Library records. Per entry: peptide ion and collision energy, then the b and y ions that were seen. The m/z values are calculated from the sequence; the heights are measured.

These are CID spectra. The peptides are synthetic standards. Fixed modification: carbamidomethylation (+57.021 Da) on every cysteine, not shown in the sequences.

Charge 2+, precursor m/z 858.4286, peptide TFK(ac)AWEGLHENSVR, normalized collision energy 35
911.469;100 = y8
734.371;75 = y12^2
1226.591;75 = y10
741.364;67 = y6
1040.512;63 = y9
1297.628;55 = y11
604.305;33 = y5
1112.552;23 = b9
419.229;21 = b3
475.262;18 = y4
1241.595;17 = b10
805.388;16 = b6
490.266;14 = b4
613.799;11 = y10^2
649.318;9 = y11^2
676.345;8 = b5
807.905;8 = y13^2
975.493;8 = b8
1355.638;7 = b11
1541.738;7 = b13
361.219;5 = y3
556.780;5 = b9^2
427.728;4 = y7^2
1467.734;4 = y12
1442.670;3 = b12
274.187;2 = y2
488.250;2 = b8^2
771.373;2 = b13^2

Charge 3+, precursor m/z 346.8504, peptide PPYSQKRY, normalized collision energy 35
471.246;100 = y7^2
341.188;23 = y5^2
422.719;5 = y6^2
338.182;4 = y2
466.277;4 = y3
681.368;3 = y5
429.235;2 = b7^2
233.642;1 = y3^2
445.208;1 = b4

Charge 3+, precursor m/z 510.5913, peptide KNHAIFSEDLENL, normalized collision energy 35
699.836;100 = b12^2
701.336;34 = y12^2
642.815;28 = b11^2
578.293;14 = b10^2
521.751;6 = b9^2
246.145;5 = y2
564.325;1 = b5

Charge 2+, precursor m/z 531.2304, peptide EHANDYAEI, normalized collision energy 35
465.683;100 = b8^2
930.359;46 = b8
801.316;22 = b7
452.189;14 = b4
401.162;11 = b7^2
495.245;9 = y4
466.709;7 = y8^2
730.279;7 = b6
261.145;5 = y2
332.182;4 = y3
567.216;4 = b5
365.643;2 = b6^2
932.411;1 = y8

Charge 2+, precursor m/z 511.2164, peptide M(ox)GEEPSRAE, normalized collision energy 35
559.283;100 = y5
463.149;51 = b4
688.326;51 = y6
334.107;34 = b3
560.202;23 = b5
205.064;19 = b2
437.690;18 = b8^2
817.369;9 = y7
402.171;8 = b7^2
803.335;7 = b7
462.231;6 = y4
280.145;5 = y5^2
375.199;5 = y3
874.390;5 = y8
219.098;4 = y2
647.234;2 = b6

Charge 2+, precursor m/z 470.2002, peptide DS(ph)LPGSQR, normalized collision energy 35
544.284;100 = y5
412.687;15 = y7^2
396.117;9 = b3
272.646;8 = y5^2
447.231;8 = y4
175.119;4 = y1
657.368;4 = y6
283.033;2 = b2
303.178;2 = y2
329.188;2 = y6^2
390.210;2 = y3
765.281;2 = b7

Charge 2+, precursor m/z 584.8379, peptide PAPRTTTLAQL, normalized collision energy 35
519.291;100 = b10^2
909.515;48 = b9
838.478;35 = b8
1000.579;30 = y9
500.793;27 = y9^2
455.261;18 = b9^2
419.743;11 = b8^2
725.394;9 = b7
260.160;8 = y2
331.198;6 = y3
624.346;5 = b6
422.251;4 = b4
444.282;3 = y4
545.329;3 = y5
1037.574;3 = b10
169.097;2 = b2
363.201;2 = b7^2
452.267;2 = y8^2
523.299;2 = b5
536.311;2 = y10^2
747.425;1 = y7